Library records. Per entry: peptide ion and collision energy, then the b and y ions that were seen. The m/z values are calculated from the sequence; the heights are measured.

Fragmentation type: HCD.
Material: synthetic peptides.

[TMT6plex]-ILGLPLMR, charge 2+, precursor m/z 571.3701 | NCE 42
* 175.119 949 "y1"
* 306.159 80 "y2"
* 343.254 490 "b1"
* 419.243 20 "y3"
* 456.338 200 "b2"
* 513.360 669 "b3"
* 516.296 220 "y4"
* 626.444 999 "b4"
* 629.380 40 "y5"
* 686.402 210 "y6"
* 723.497 60 "b5"
* 799.486 360 "y7"
* 836.581 160 "b6"

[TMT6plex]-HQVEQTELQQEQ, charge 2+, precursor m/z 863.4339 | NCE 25
* 147.076 260 "y1"
* 276.119 150 "y2"
* 367.229 60 "b1"
* 404.178 300 "y3"
* 476.756 60 "b6 2+"
* 495.288 80 "b2"
* 532.236 140 "y4"
* 541.277 500 "b7 2+"
* 594.356 180 "b3"
* 597.819 350 "b8 2+"
* 645.320 100 "y5"
* 661.849 569 "b9 2+"
* 723.399 130 "b4"
* 725.878 749 "b10 2+"
* 790.399 999 "b11 2+"
* 851.457 200 "b5"
* 952.505 170 "b6"
* 1081.548 480 "b7"
* 1194.632 619 "b8"
* 1322.690 559 "b9"
* 1450.749 140 "b10"

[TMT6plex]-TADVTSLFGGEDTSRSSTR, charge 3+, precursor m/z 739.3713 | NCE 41
* 175.119 500 "y1"
* 276.167 60 "y2"
* 303.670 30 "y5 2+"
* 331.218 190 "b1"
* 347.186 70 "y6 2+"
* 363.199 80 "y3"
* 397.709 719 "y7 2+"
* 402.255 140 "b2"
* 450.231 200 "y4"
* 455.223 130 "y8 2+"
* 517.282 999 "b3"
* 548.255 30 "y10 2+"
* 576.766 50 "y11 2+"
* 616.350 360 "b4"
* 650.300 90 "y12 2+"
* 706.842 30 "y13 2+"
* 717.398 270 "b5"
* 750.358 60 "y14 2+"
* 794.411 80 "y7"
* 800.882 80 "y15 2+"
* 804.430 370 "b6"
* 850.416 240 "y16 2+"
* 907.929 30 "y17 2+"
* 917.514 90 "b7"
* 1021.497 60 "b18 2+"
* 1064.583 30 "b8"
* 1152.524 30 "y11"

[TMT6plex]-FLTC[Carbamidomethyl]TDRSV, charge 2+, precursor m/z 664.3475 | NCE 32
* 118.086 50 "y1"
* 205.118 200 "y2"
* 361.219 999 "y3"
* 377.239 529 "b1"
* 476.246 50 "y4"
* 490.323 310 "b2"
* 562.292 649 "b7 2+"
* 577.294 70 "y5"
* 591.370 270 "b3"
* 605.808 170 "b8 2+"
* 737.325 90 "y6"
* 751.401 170 "b4"
* 838.372 270 "y7"
* 852.449 110 "b5"
* 951.456 310 "y8"
* 967.476 579 "b6"

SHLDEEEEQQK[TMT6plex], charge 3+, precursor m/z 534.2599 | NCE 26
* 225.098 120 "b2"
* 252.671 100 "y2 2+"
* 316.700 120 "y3 2+"
* 338.182 100 "b3"
* 356.151 30 "b6 2+"
* 376.276 999 "y1"
* 381.221 20 "y4 2+"
* 420.672 60 "b7 2+"
* 453.209 140 "b4"
* 485.193 110 "b8 2+"
* 504.334 899 "y2"
* 549.223 30 "b9 2+"
* 582.252 220 "b5"
* 632.393 250 "y3"
* 711.294 460 "b6"
* 761.435 20 "y4"
* 840.337 579 "b7"
* 969.380 330 "b8"
* 1097.438 70 "b9"

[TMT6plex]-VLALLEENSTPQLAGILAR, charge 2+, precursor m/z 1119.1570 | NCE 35
* 175.119 180 "y1"
* 246.156 60 "y2"
* 329.239 789 "b1"
* 359.240 80 "y3"
* 442.323 679 "b2"
* 472.324 30 "y4"
* 513.360 999 "b3"
* 529.346 130 "y5"
* 600.383 130 "y6"
* 626.444 879 "b4"
* 713.467 70 "y7"
* 739.528 460 "b5"
* 841.525 30 "y8"
* 868.570 360 "b6"
* 938.578 569 "y9"
* 997.613 250 "b7"
* 1039.626 140 "y10"
* 1111.656 160 "b8"
* 1126.658 200 "y11"
* 1198.688 120 "b9"
* 1240.701 370 "y12"
* 1299.736 190 "b10"
* 1369.743 390 "y13"
* 1498.786 589 "y14"
* 1524.847 40 "b12"
* 1611.870 579 "y15"
* 1637.931 30 "b13"
* 1708.968 30 "b14"
* 1724.954 370 "y16"
* 1765.990 10 "b15"
* 1795.991 390 "y17"
* 1879.074 20 "b16"
* 1909.075 400 "y18"

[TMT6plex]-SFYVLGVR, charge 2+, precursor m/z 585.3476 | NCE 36
* 175.119 879 "y1"
* 274.187 40 "y2"
* 317.202 250 "b1"
* 331.209 100 "y3"
* 444.293 100 "y4"
* 464.271 270 "b2"
* 543.361 110 "y5"
* 627.334 799 "b3"
* 706.425 190 "y6"
* 726.402 999 "b4"
* 839.486 390 "b5"
* 853.493 290 "y7"
* 896.508 759 "b6"
* 995.576 190 "b7"

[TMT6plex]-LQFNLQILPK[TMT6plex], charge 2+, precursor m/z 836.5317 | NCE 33
* 343.254 180 "b1"
* 376.276 100 "y1"
* 471.313 180 "b2"
* 473.328 999 "y2"
* 586.413 290 "y3"
* 618.381 90 "b3"
* 699.497 100 "y4"
* 732.424 180 "b4"
* 827.555 140 "y5"
* 845.508 140 "b5"
* 940.639 50 "y6"
* 973.567 260 "b6"
* 1054.682 50 "y7"
* 1086.651 260 "b7"
* 1199.735 340 "b8"
* 1201.751 60 "y8"
* 1329.809 60 "y9"

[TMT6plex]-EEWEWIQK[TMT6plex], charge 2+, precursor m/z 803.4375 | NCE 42
* 359.213 619 "b1"
* 376.276 519 "y1"
* 488.255 989 "b2"
* 504.334 569 "y2"
* 617.418 300 "y3"
* 674.335 400 "b3"
* 803.377 999 "b4"
* 932.540 60 "y5"
* 989.457 350 "b5"
* 1102.541 120 "b6"
* 1118.620 30 "y6"
* 1230.599 40 "b7"

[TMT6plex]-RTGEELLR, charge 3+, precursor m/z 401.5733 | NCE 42
* 175.119 999 "y1"
* 193.639 90 "b1 2+"
* 244.163 20 "b2 2+"
* 272.674 50 "b3 2+"
* 288.203 320 "y2"
* 337.195 330 "b4 2+"
* 386.271 20 "b1"
* 401.287 310 "y3"
* 401.716 709 "b5 2+"
* 458.258 80 "b6 2+"
* 530.330 210 "y4"
* 544.340 10 "b3"
* 659.372 40 "y5"
* 673.383 40 "b4"
* 716.394 80 "y6"
* 802.426 80 "b5"
* 817.441 70 "y7"

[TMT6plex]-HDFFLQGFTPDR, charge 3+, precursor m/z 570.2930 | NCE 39
* 175.119 579 "y1"
* 184.118 40 "b1 2+"
* 194.103 40 "y3 2+"
* 241.632 270 "b2 2+"
* 244.627 20 "y4 2+"
* 290.146 40 "y2"
* 315.166 470 "b3 2+"
* 367.229 220 "b1"
* 387.199 410 "y3"
* 388.700 130 "b4 2+"
* 445.242 20 "b5 2+"
* 482.256 999 "b2"
* 488.246 180 "y4"
* 537.782 20 "b7 2+"
* 629.324 779 "b3"
* 635.315 130 "y5"
* 692.336 589 "y6"
* 776.393 549 "b4"
* 820.395 230 "y7"
* 889.477 110 "b5"
* 933.479 60 "y8"
* 1074.557 10 "b7"

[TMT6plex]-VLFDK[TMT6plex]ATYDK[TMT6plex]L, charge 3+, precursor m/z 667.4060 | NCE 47
* 329.239 999 "b1"
* 442.323 400 "b2"
* 489.360 559 "y2"
* 531.342 60 "b5 2+"
* 566.860 40 "b6 2+"
* 589.391 100 "b3"
* 604.387 100 "y3"
* 617.384 20 "b7 2+"
* 648.900 70 "y7 2+"
* 698.916 10 "b8 2+"
* 704.418 370 "b4"
* 706.414 30 "y8 2+"
* 756.429 60 "b9 2+"
* 767.450 80 "y4"
* 779.948 20 "y9 2+"
* 836.490 20 "y10 2+"
* 868.498 90 "y5"
* 939.535 60 "y6"

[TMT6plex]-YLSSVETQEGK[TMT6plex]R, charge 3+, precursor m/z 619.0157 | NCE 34
* 175.119 539 "y1"
* 295.203 529 "y3 2+"
* 359.724 70 "y4 2+"
* 393.234 390 "b1"
* 423.753 80 "y5 2+"
* 474.277 999 "y6 2+"
* 506.318 180 "b2"
* 588.333 70 "y8 2+"
* 589.398 110 "y3"
* 593.350 150 "b3"
* 631.849 110 "y9 2+"
* 675.365 460 "y10 2+"
* 680.382 300 "b4"
* 718.441 60 "y4"
* 731.907 529 "y11 2+"
* 779.450 290 "b5"
* 840.964 350 "b11 2+"
* 908.493 380 "b6"
* 947.547 80 "y6"
* 1009.540 40 "b7"
* 1076.590 40 "y7"
* 1266.641 60 "b9"